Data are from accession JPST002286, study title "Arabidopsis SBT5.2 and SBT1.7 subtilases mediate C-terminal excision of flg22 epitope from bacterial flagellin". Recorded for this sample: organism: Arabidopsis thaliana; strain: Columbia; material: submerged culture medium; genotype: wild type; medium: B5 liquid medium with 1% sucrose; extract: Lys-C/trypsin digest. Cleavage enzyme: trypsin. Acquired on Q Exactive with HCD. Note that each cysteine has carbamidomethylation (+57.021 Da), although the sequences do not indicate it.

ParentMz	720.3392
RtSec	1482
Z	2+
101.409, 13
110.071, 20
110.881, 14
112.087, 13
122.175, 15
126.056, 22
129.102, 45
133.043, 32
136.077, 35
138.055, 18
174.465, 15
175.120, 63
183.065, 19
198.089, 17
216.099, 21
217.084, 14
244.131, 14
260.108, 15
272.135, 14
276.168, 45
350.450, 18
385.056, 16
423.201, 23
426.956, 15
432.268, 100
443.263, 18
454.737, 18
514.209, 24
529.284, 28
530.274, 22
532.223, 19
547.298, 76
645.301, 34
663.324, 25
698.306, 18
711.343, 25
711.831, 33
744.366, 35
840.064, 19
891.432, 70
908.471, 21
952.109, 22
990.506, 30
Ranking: {"GGTGCVFVDDRTR": 0.99}
Mods: only the fixed ones
Calculated mass: 1438.6623 Da
Bonds covered: 7 of 12
Precursor neutral mass: 1438.664 Da
Order not shown by the fragments: G4-V6, F7-D9
Ion assignments: 112.09: R-NH3 immonium, 133.04: C(cam) immonium, 175.12: y1+, 198.09: b3-H2O+, 216.10: b3+, 260.11: internal-CV, 272.14: internal-DR, 276.17: y2+, 432.27: y3+, 454.74: y7++, 514.21: b6-H2O+, 529.28: y4-H2O+, 530.27: y4-NH3+, 532.22: b6+, 547.30: y4+, 645.30: y5-NH3+, 663.32: y11++, 711.34: p-H2O++, 711.83: p-NH3++, 744.37: y6-NH3+, 891.43: y7-NH3+, 908.47: y7+, 990.51: y8-NH3+